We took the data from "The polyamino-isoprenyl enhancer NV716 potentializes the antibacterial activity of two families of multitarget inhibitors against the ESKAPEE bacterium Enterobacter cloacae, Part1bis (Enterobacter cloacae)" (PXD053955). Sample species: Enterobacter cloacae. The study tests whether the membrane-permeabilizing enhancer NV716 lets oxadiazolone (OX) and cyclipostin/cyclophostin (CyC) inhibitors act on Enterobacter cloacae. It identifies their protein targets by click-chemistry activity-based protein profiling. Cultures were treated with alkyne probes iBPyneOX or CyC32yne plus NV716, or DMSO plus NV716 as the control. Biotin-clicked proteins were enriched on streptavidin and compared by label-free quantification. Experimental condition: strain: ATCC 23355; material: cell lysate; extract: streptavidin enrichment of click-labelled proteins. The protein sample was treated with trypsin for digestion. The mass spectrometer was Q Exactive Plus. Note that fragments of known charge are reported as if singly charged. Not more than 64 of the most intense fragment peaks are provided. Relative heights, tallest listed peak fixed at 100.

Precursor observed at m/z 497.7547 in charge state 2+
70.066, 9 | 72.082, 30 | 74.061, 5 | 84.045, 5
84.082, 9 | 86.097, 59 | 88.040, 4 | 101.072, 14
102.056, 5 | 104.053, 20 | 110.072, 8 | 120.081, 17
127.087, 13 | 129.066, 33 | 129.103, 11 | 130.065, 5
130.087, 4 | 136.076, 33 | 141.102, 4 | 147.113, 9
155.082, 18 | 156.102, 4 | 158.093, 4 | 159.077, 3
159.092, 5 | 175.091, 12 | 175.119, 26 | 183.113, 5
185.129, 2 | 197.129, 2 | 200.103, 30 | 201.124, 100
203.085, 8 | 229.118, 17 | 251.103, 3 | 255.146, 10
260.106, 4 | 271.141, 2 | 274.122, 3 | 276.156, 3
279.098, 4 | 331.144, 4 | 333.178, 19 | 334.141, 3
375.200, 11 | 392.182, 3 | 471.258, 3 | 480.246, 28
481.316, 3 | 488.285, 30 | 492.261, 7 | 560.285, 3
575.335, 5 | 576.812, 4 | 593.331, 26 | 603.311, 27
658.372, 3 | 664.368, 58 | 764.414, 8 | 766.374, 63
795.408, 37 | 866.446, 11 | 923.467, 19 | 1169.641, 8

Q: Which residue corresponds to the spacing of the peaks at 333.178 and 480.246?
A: Gap 147.068: phenylalanine (F), residue mass 147.068.

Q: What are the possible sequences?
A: AGAMALFGEK
Confidence: secure
Other candidates: -

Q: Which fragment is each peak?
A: 147.11 y1, 276.16 y2, 333.18 y3, 480.25 y4, 593.33 y5, 664.37 y6, 795.41 y7, 866.45 y8, 923.47 y9, 129.07 b2, 200.10 b3, 331.14 b4, 129.10 y1-H2O, 130.09 y1-NH3, 101.07 a2, 175.09 int(AM-CO), 185.13 int(AL), 203.09 int(AM), 260.11 int(GAM), 274.12 int(AMA), 334.14 int(FGE), 84.05 E-H2O immonium, 84.08 K-NH3 immonium, 86.10 L/I immonium, 102.06 E immonium, 104.05 M immonium, 120.08 F immonium

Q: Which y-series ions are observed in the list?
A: y1, y2, y3, y4, y5, y6, y7, y8 and y9.